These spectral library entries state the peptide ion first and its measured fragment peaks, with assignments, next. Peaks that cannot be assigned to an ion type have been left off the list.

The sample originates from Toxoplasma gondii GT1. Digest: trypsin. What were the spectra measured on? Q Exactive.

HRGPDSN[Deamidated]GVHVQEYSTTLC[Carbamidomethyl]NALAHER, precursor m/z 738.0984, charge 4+
810.421 : 1.00 = y7
970.453 : 0.94 = y8
512.258 : 0.92 = y4
625.341 : 0.91 = y5
924.919 : 0.74 = b17-H2O++
696.380 : 0.51 = y6
789.361 : 0.46 = b14++
563.266 : 0.45 = b5
441.221 : 0.42 = y3
765.328 : 0.42 = b7
874.398 : 0.38 = b16-H2O++
529.741 : 0.36 = b10++
707.825 : 0.35 = b13++
981.447 : 0.34 = b18-H2O++
933.914 : 0.33 = b17++
832.878 : 0.29 = b15++
823.869 : 0.26 = b15-H2O++
903.409 : 0.25 = b9-H2O
921.411 : 0.23 = b9
775.679 : 0.22 = b21+++
485.729 : 0.20 = y8++
304.161 : 0.19 = y2
990.458 : 0.18 = b18++
472.220 : 0.18 = b13+++
733.839 : 0.17 = p-NH3++++
1083.540 : 0.17 = y9
953.429 : 0.16 = y8-NH3
883.407 : 0.16 = b16++
221.113 : 0.15 = y3++
Certainty: fairly confident

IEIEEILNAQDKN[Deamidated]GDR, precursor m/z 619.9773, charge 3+
243.133 : 1.00 = b2
215.139 : 0.96 = a2
462.193 : 0.43 = y4
372.175 : 0.40 = int EIE
347.165 : 0.38 = y3
1018.452 : 0.34 = y9
175.119 : 0.34 = y1
566.271 : 0.31 = y10++
808.901 : 0.29 = y14++ 13C
687.336 : 0.26 = y12++
1131.540 : 0.26 = y10
590.287 : 0.25 = y5
751.856 : 0.24 = y13++
808.395 : 0.24 = y14++
259.092 : 0.22 = int EE
904.406 : 0.19 = y8
833.367 : 0.15 = y7
622.814 : 0.15 = y11++
509.731 : 0.13 = y9++
873.417 : 0.11 = y15++ 13C
354.164 : 0.11 = int EIE-H2O
1001.428 : 0.10 = y9-NH3
501.217 : 0.10 = y9-NH3++
485.259 : 0.10 = b4
705.315 : 0.10 = y6
872.915 : 0.09 = y15++
228.135 : 0.09 = int LN
742.852 : 0.08 = y13-H2O++
Certainty: confident

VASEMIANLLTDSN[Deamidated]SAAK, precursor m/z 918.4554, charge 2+
1205.597 : 1.00 = y12
907.434 : 0.73 = y9
794.350 : 0.63 = y8
1134.560 : 0.55 = y11
578.277 : 0.50 = y6
376.218 : 0.49 = y4
1318.685 : 0.37 = y13
1020.521 : 0.32 = y10
693.301 : 0.28 = y7
419.158 : 0.26 = int ASEM
348.121 : 0.23 = int SEM
491.245 : 0.23 = y5
518.227 : 0.22 = b5
129.102 : 0.21 = y1-H2O
143.118 : 0.21 = a2
171.112 : 0.20 = b2
217.081 : 0.17 = int SE
147.113 : 0.16 = y1
929.470 : 0.16 = b9
387.188 : 0.14 = b4
369.176 : 0.13 = b4-H2O
631.311 : 0.12 = b6
1188.578 : 0.12 = y12-NH3
258.143 : 0.11 = b3
289.187 : 0.11 = y3
613.301 : 0.11 = b6-H2O
1117.532 : 0.11 = y11-NH3
288.119 : 0.10 = int ASE
240.133 : 0.10 = b3-H2O
299.171 : 0.09 = int IAN
889.425 : 0.09 = y9-H2O
1187.578 : 0.09 = y12-H2O
270.107 : 0.09 = int ASE-H2O
218.149 : 0.09 = y2
200.139 : 0.09 = y2-H2O
912.447 : 0.08 = b9-NH3
261.090 : 0.08 = int EM
560.270 : 0.08 = y6-H2O
228.134 : 0.08 = int NL
245.130 : 0.08 = int MI
461.207 : 0.08 = int SEMI
Certainty: confident

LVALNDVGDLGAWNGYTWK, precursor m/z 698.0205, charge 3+
159.091 : 1.00 = imm(W)
768.365 : 0.88 = y6
954.444 : 0.59 = y7
654.326 : 0.54 = y5
1082.496 : 0.52 = y9
185.164 : 0.48 = a2
434.237 : 0.41 = y3
333.191 : 0.35 = y2
897.466 : 0.33 = b9
213.158 : 0.32 = b2
284.196 : 0.32 = b3
626.349 : 0.32 = b6
147.112 : 0.24 = y1
1025.477 : 0.22 = y8
343.162 : 0.19 = int LND
Certainty: confident